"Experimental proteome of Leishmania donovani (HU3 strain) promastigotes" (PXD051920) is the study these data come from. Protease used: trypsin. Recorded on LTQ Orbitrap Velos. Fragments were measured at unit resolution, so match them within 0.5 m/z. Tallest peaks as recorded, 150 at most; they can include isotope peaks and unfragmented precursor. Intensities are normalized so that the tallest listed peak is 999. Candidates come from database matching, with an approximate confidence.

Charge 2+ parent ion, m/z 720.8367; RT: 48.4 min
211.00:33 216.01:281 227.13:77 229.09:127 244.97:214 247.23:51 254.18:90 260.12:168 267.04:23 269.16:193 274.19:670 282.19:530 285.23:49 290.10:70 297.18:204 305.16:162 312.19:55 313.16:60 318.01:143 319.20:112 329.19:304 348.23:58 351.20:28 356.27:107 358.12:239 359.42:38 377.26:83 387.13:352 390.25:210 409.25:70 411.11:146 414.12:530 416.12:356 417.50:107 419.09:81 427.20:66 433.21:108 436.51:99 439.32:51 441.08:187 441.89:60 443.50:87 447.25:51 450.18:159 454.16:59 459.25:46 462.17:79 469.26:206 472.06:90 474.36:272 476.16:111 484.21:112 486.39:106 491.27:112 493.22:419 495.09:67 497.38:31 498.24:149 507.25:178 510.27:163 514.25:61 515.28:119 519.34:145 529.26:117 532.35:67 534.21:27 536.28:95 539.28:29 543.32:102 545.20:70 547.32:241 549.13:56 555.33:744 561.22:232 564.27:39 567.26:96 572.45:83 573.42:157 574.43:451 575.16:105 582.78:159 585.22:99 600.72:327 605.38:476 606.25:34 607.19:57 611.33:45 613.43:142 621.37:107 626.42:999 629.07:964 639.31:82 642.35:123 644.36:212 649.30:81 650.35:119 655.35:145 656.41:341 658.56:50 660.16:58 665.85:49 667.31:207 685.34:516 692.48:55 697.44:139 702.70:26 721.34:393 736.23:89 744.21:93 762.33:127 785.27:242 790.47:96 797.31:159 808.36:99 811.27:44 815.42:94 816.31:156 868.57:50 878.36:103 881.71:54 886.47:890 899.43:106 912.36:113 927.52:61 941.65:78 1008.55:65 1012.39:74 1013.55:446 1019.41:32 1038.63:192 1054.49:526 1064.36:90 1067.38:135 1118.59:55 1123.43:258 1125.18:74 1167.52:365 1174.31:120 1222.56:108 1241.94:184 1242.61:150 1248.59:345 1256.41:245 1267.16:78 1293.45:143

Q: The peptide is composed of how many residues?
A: Residue count: 17.

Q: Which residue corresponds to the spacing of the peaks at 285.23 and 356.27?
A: The distance between the peaks is 71.04, which fits the residue mass of alanine (A), 71.04.

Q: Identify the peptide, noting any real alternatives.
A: AAAAASDGEAAPAPAAE (0.99)

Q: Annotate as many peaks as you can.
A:
- 290.10: y3
- 387.13: y4
- 555.33: y6
- 626.42: y7
- 697.44: y8
- 285.23: b4
- 356.27: b5
- 815.42: b10
- 886.47: b11
- 1054.49: b13
- 1222.56: b15
- 797.31: b10-H2O
- 868.57: b11-H2O

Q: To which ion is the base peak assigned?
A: The signal at m/z 626.42 is annotated y7: the last 7 residues (APAPAAE), charge 1+.

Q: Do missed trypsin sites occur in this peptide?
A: Missed cleavages: none.